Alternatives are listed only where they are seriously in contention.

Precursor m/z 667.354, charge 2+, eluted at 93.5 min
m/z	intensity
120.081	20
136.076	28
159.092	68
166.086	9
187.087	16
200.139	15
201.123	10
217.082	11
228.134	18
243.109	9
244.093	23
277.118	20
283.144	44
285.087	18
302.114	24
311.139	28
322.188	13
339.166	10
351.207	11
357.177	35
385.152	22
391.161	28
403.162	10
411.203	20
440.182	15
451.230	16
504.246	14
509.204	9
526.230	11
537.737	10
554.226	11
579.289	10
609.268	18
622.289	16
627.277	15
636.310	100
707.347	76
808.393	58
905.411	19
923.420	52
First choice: VFDAVTDVIIQN
Estimated confidence: tentative, 45%
Also possible: none of these (tentative, 55%)
Measured neutral mass: 1332.693 Da
Identified fragments:
120.081	20	F immonium
136.076	28	?
159.092	68	?
166.086	9	?
187.087	16	?
200.139	15	?
201.123	10	?
217.082	11	?
228.134	18	?
243.109	9	y2-H2O
244.093	23	y2-NH3
277.118	20	?
283.144	44	?
285.087	18	?
302.114	24	?
311.139	28	?
322.188	13	?
339.166	10	?
351.207	11	?
357.177	35	y3-NH3
385.152	22	?
391.161	28	?
403.162	10	?
411.203	20	?
440.182	15	?
451.230	16	?
504.246	14	?
509.204	9	?
526.230	11	?
537.737	10	?
554.226	11	?
579.289	10	?
609.268	18	?
622.289	16	?
627.277	15	?
636.310	100	?
707.347	76	?
808.393	58	?
905.411	19	?
923.420	52	?

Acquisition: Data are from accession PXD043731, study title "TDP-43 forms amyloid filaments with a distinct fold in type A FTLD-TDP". The material is from Homo sapiens. Sarkosyl-insoluble, pronase-treated TDP-43 filaments dissolved in HFIP, reduced, alkylated, chymotrypsin-digested, STAGE-tip fractionated; nanoLC C18 (HSS T3) on Orbitrap Eclipse, DDA HCD MS2. Protease for the digest: chymotrypsin. Instrument used: Orbitrap Eclipse. Fragmentation used: HCD.